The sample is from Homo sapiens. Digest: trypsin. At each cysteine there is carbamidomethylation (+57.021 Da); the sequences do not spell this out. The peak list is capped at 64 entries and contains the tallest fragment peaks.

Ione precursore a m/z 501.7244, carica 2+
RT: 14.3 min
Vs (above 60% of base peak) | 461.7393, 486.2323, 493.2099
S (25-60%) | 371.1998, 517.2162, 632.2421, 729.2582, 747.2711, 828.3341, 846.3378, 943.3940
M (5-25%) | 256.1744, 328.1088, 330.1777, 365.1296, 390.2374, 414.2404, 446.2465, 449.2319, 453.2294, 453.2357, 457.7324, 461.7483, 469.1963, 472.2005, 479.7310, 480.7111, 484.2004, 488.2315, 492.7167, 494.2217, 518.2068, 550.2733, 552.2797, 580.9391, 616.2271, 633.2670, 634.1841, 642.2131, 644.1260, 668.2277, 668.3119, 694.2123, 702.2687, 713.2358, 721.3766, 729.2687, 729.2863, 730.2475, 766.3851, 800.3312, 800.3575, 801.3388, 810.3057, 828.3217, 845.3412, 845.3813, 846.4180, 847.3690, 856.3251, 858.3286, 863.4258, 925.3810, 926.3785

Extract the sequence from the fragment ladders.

The neutral mass is 1001.434 Da for the 2+ precursor at m/z 501.7244.

y series, C-terminal end first, starting from the mass of water plus a proton (19.018):
y ion 517.2162: +498.1984 = an unresolved gap
y ion 632.2421: +115.0259 = D
y ion 747.2711: +115.0290 = D
y ion 846.3378: +99.0667 = V
Last y ion to whole peptide (MH+): 156.10 = R

The b series goes from the N-terminus, and its starting value is a proton (1.007):
b2 256.1744: +255.1671 = a mass that would fit R + V
b3 371.1998: +115.0254 = D
b4 486.2323: +115.0325 = D
b5 729.2582: +243.0259 = Y(+79.97)
b6 828.3341: +99.0759 = V
Spacing between the final b ion and MH+ minus water: 156.10 = R

We match the spectrum to RVDDY(+79.97)VR, calculated mass 1001.433 Da.

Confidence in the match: 99%
Annotation:
  486.2323 b4
  493.2099 parent-NH3++
  632.2421 y4
  747.2711 y5
  846.3378 y6
  517.2162 y3
  371.1998 b3
  729.2582 b5
  828.3341 b6
  492.7167 parent-H2O++
  256.1744 b2
  469.1963 b4-NH3
  365.1296 b5++
  810.3057 b6-H2O
  800.3312 a6
  730.2475 y5-NH3